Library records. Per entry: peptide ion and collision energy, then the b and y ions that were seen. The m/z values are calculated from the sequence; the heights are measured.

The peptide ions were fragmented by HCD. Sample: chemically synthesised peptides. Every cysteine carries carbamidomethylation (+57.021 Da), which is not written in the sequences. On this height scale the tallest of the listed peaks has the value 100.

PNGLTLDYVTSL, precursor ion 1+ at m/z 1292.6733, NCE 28
[212.103 10] (b2)
[269.124 12] (b3)
[382.208 35] (b4)
[483.256 22] (b5)
[596.340 29] (b6)
[711.367 100] (b7)
[874.430 67] (b8)
[973.499 72] (b9)
[1074.547 25] (b10)
[1161.579 18] (b11)

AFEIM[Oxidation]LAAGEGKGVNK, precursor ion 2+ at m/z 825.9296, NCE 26
[147.113 12] (y1)
[219.113 30] (b2)
[261.156 35] (y2)
[348.155 66] (b3)
[360.224 3] (y3)
[417.246 31] (y4)
[461.239 16] (b4)
[545.341 2] (y5)
[595.814 20] (y12^2+)
[602.362 29] (y6)
[608.275 39] (b5)
[652.356 63] (y13^2+)
[716.877 36] (y14^2+)
[721.359 31] (b6)
[731.405 6] (y7)
[752.877 3] (b15^2+)
[788.426 82] (y8)
[790.411 10] (y15^2+)
[792.396 26] (b7)
[859.463 87] (y9)
[863.433 21] (b8)
[920.455 4] (b9)
[930.500 100] (y10)
[1043.584 67] (y11)
[1049.497 10] (b10)
[1190.620 55] (y12)
[1303.704 12] (y13)
[1390.703 17] (b14)
[1432.746 4] (y14)
[1504.746 4] (b15)

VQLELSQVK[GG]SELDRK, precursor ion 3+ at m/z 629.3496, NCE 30
[147.113 5] (y1)
[228.134 38] (b2)
[303.214 9] (y2)
[341.218 5] (b3)
[418.241 2] (y3)
[470.261 3] (b4)
[495.272 3] (y7^2+)
[531.325 3] (y4)
[544.807 3] (y8^2+)
[652.352 20] (y10^2+)
[660.367 2] (y5)
[670.377 2] (b6)
[708.894 25] (y11^2+)
[747.400 17] (y6)
[773.415 31] (y12^2+)
[829.957 100] (y13^2+)
[893.987 8] (y14^2+)
[989.537 13] (y7)
[1088.606 5] (y8)
[1303.696 4] (y10)

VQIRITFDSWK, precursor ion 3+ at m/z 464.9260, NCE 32
[147.113 66] (y1)
[228.134 21] (b2)
[249.163 18] (b4^2+)
[333.192 25] (y2)
[341.218 2] (b3)
[341.663 2] (y5^2+)
[420.224 39] (y3)
[497.319 7] (b4)
[526.780 9] (y8^2+)
[535.251 18] (y4)
[583.322 91] (y9^2+)
[610.404 4] (b5)
[647.351 100] (y10^2+)
[682.320 13] (y5)
[711.451 4] (b6)
[783.367 9] (y6)
[896.451 4] (y7)
[1060.579 2] (b9)
[1165.636 2] (y9)

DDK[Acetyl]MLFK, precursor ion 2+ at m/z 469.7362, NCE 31
[147.113 67] (y1)
[231.061 18] (b2)
[294.181 100] (y2)
[354.709 13] (y5^2+)
[401.167 87] (b3)
[407.265 45] (y3)
[412.223 4] (y6^2+)
[532.207 14] (b4)
[538.306 65] (y4)
[645.291 3] (b5)
[708.411 59] (y5)
[823.438 10] (y6)

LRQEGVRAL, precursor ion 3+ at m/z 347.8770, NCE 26
[132.102 8] (y1)
[199.629 5] (b3^2+)
[203.139 5] (y2)
[229.658 2] (y4^2+)
[258.169 2] (y5^2+)
[264.150 4] (b4^2+)
[270.192 29] (b2)
[292.661 3] (b5^2+)
[359.240 70] (y3)
[398.251 31] (b3)
[420.246 15] (b7^2+)
[455.764 29] (b8^2+)
[458.309 41] (y4)
[464.770 100] (y8^2+)
[515.330 84] (y5)
[527.294 6] (b4)
[584.315 14] (b5)
[644.373 8] (y6)

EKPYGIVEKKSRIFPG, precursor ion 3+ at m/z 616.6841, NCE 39
[173.092 100] (y2)
[258.145 11] (b2)
[320.160 11] (y3)
[466.787 9] (y8^2+)
[531.309 11] (y9^2+)
[580.843 12] (y10^2+)
[637.385 6] (y11^2+)
[665.896 22] (y12^2+)
[676.378 42] (y6)
[747.427 26] (y13^2+)
[787.435 9] (b7)
[795.954 36] (y14^2+)
[804.473 58] (y7)
[932.568 47] (y8)
[1044.572 10] (b9)
[1061.610 66] (y9)
[1160.679 57] (y10)
[1273.763 8] (y11)
[1330.784 31] (y12)
[1493.848 6] (y13)

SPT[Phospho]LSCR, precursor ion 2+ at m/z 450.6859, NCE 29
[175.119 17] (y1)
[185.092 49] (b2)
[335.150 10] (y2)
[366.106 13] (b3)
[407.170 81] (y6^2+)
[422.182 100] (y3)
[535.266 86] (y4)
[716.280 6] (y5)

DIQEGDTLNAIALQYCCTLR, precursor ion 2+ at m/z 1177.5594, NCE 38
[175.119 27] (y1)
[229.118 19] (b2)
[288.203 8] (y2)
[357.177 21] (b3)
[389.251 8] (y3)
[486.219 7] (b4)
[543.241 4] (b5)
[549.281 13] (y4)
[658.268 3] (b6)
[709.312 24] (y5)
[759.316 8] (b7)
[872.375 43] (y6)
[1000.434 48] (y7)
[1057.480 7] (b10)
[1113.518 44] (y8)
[1184.555 100] (y9)
[1297.639 38] (y10)
[1368.676 24] (y11)
[1482.719 31] (y12)
[1595.803 7] (y13)
[1696.851 5] (y14)
[1868.899 1] (y16)

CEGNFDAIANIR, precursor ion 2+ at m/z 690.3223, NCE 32
[175.119 16] (y1)
[288.203 8] (y2)
[290.081 46] (b2)
[347.102 26] (b3)
[402.246 15] (y3)
[461.145 13] (b4)
[473.283 57] (y4)
[586.367 37] (y5)
[608.213 6] (b5)
[657.404 71] (y6)
[772.431 77] (y7)
[919.500 56] (y8)
[1033.542 23] (y9)
[1090.564 100] (y10)
[1219.607 8] (y11)

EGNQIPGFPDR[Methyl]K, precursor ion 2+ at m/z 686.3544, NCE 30
[301.114 3] (b3)
[317.230 3] (y2)
[415.730 3] (y7^2+)
[429.173 16] (b4)
[529.309 5] (y4)
[542.257 7] (b5)
[733.399 4] (y6)
[830.452 100] (y7)
[943.536 6] (y8)

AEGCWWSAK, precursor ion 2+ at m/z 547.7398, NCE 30
[147.113 9] (y1)
[201.087 44] (b2)
[218.150 8] (y2)
[258.108 6] (b3)
[305.182 26] (y3)
[418.139 2] (b4)
[419.189 4] (y6^2+)
[447.700 2] (y7^2+)
[491.261 24] (y4)
[512.221 1] (y8^2+)
[677.341 28] (y5)
[837.371 10] (y6)
[894.393 100] (y7)
[1023.435 6] (y8)